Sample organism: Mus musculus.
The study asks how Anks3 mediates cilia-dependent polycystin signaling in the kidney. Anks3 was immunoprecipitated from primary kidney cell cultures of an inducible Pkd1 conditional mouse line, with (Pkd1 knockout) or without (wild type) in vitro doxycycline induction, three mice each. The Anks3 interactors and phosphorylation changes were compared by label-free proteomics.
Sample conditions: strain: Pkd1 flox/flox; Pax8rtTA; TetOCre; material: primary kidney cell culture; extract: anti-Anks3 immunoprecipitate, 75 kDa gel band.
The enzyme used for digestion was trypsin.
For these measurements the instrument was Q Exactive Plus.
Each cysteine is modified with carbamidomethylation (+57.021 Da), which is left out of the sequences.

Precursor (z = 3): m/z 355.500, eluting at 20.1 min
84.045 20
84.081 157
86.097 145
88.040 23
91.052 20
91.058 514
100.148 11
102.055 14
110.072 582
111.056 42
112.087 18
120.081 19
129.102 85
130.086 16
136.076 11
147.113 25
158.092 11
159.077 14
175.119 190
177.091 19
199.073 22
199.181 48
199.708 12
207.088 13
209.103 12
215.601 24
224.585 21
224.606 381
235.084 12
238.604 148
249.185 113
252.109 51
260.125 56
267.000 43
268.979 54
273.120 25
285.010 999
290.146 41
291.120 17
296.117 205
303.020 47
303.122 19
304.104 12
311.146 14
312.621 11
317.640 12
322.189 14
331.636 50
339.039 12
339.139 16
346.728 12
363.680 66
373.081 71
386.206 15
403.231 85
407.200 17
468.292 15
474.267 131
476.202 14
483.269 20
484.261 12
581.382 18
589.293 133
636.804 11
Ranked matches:
- HNSHDALDR: 99%
Molecular formula: C42H65N17O16
Monoisotopic mass: 1063.4795 Da
Intensity explained: 39%
Bonds covered: 7 of 8
Protein's organism: Mus musculus
Observed mass: 1063.478 Da
Residues whose order the peaks leave open: H1-N2
Peak annotations:
m/z 175.119: y1
m/z 290.146: y2
m/z 403.231: y3
m/z 474.267: y4
m/z 589.293: y5
m/z 363.680: y6²⁺
m/z 407.200: y7²⁺
m/z 252.109: b2
m/z 339.139: b3
m/z 476.202: b4
m/z 238.604: b4²⁺
m/z 296.117: b5²⁺
m/z 331.636: b6²⁺
m/z 158.092: y1-NH3
m/z 273.120: y2-NH3
m/z 386.206: y3-NH3
m/z 235.084: b2-NH3
m/z 311.146: a3
m/z 86.097: L/I immonium
m/z 88.040: D immonium
m/z 110.072: H immonium
m/z 112.087: R-NH3 immonium